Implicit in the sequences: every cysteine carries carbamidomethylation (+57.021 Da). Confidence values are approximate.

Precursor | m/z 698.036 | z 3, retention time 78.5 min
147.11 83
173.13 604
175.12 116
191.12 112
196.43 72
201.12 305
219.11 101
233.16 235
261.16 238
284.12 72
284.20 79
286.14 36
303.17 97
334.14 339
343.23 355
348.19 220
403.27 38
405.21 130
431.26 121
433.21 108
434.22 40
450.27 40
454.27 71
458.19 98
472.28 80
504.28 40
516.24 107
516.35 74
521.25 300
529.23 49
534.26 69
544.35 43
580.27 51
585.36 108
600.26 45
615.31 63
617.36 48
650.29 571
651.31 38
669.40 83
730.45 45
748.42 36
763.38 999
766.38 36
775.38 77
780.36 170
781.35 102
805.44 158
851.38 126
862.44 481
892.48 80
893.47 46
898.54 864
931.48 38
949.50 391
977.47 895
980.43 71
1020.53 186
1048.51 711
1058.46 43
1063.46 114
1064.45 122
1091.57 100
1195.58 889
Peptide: LFIGLPGSSEAAGSGYLEPVK [very strong]
Mods: none | Calculated mass: 2091.0888 Da | Protein match: chitinase (SMACR_05265, A0A8S9A6J5) | Position in protein: 276-296 | Precursor neutral mass: 2091.086 Da
Peaks accounted for:
147.11 83 y(1)
173.13 604 unknown
175.12 116 unknown
191.12 112 unknown
196.43 72 unknown
201.12 305 unknown
219.11 101 unknown
233.16 235 a(2)
261.16 238 b(2)
284.12 72 unknown
284.20 79 unknown
286.14 36 unknown
303.17 97 unknown
334.14 339 unknown
343.23 355 y(3)
348.19 220 unknown
403.27 38 a(4)
405.21 130 unknown
431.26 121 b(4)
433.21 108 unknown
434.22 40 unknown
450.27 40 unknown
454.27 71 y(4)-H2O
458.19 98 unknown
472.28 80 y(4)
504.28 40 unknown
516.24 107 unknown
516.35 74 a(5)
521.25 300 unknown
529.23 49 unknown
534.26 69 unknown
544.35 43 b(5)
580.27 51 unknown
585.36 108 y(5)
600.26 45 unknown
615.31 63 unknown
617.36 48 unknown
650.29 571 unknown
651.31 38 unknown
669.40 83 unknown
730.45 45 unknown
748.42 36 y(6)
763.38 999 unknown
766.38 36 y(16)-NH3²⁺
775.38 77 unknown
780.36 170 unknown
781.35 102 unknown
805.44 158 y(7)
851.38 126 unknown
862.44 481 unknown
892.48 80 y(8)
893.47 46 unknown
898.54 864 unknown
931.48 38 y(9)-H2O
949.50 391 y(9)
977.47 895 unknown
980.43 71 unknown
1020.53 186 y(10)
1048.51 711 unknown
1058.46 43 unknown
1063.46 114 unknown
1064.45 122 unknown
1091.57 100 y(11)
1195.58 889 unknown
Looks chimeric with: HAELEAEAETLPALLLSER (3+), giving 175.12 (y(1)), 504.28 (y(4)), 580.27 (b(5)), 617.36 (y(5)), 651.31 (b(6)), 730.45 (y(6)), 898.54 (y(8)), 980.43 (b(9))

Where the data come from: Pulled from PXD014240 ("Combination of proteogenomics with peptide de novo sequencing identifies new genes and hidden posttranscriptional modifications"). Sample species: Sordaria macrospora. Sample conditions: strain: R19027 (wild type); genotype: wild type; genome: PRJNA391581; material: mycelium; time: 7 days; medium: BMM liquid medium; method: trypsin digestion, pH 8. Proteins were subjected to digestion with trypsin.